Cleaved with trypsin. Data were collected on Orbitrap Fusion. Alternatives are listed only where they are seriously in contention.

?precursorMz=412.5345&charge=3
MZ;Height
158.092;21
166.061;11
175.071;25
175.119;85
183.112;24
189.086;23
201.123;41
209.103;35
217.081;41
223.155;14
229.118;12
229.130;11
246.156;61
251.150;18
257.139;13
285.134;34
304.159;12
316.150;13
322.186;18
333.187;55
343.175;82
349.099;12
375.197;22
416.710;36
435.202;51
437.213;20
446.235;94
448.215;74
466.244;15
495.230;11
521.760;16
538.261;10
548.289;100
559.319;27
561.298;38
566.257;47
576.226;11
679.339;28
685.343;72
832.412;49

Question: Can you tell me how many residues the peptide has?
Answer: It contains 12 residues.

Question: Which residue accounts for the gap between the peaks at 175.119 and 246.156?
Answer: They sit 71.037 apart, and that matches alanine (A) (residue mass 71.037).

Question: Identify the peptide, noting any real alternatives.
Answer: VC(cam)GMAGVLDSAR
ID confidence: 98%
Could also be: nothing close

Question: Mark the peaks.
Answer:
ion	m/z
y1	175.119
y2	246.156
y3	333.187
y4	448.215
y5	561.298
b6	576.226
y1-NH3	158.092
y2-NH3	229.130
internal LDS	316.150
internal C(cam)GM	349.099
Probably mixed in: AHLDELIAEAR, charge 3, m/z 413.22; its peaks: b2 209.103, b3 322.186, y3 375.197, b4 437.213, y4 446.235, y5 559.319, b5 566.257, b6 679.339